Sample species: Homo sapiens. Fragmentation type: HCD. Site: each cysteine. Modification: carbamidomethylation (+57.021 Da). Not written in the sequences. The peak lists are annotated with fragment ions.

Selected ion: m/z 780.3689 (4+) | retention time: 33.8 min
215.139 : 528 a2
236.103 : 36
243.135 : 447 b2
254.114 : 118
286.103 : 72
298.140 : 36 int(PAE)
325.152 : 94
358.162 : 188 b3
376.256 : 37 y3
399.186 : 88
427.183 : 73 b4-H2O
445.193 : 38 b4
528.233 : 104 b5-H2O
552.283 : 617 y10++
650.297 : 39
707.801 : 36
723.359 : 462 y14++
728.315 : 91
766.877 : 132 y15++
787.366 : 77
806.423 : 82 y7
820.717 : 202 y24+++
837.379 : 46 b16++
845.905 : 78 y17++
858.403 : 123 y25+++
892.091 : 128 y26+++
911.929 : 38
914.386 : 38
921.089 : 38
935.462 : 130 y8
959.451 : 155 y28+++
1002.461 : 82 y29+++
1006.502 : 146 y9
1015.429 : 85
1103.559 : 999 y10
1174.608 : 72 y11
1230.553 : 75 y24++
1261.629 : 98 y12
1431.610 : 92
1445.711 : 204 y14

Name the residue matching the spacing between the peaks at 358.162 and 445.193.
Spacing 87.031 -> serine (S), residue mass 87.032.

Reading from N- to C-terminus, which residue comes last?
Residue: lysine (K).

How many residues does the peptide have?
It has 30 residues.

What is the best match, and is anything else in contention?
LEDSTITGSHQQMSASPSSAPAEEATEKTK, probability 0.99

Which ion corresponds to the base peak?
Ion: y10. m/z: 1103.559. Corresponds to the last 10 residues (PAEEATEKTK), charge 1+.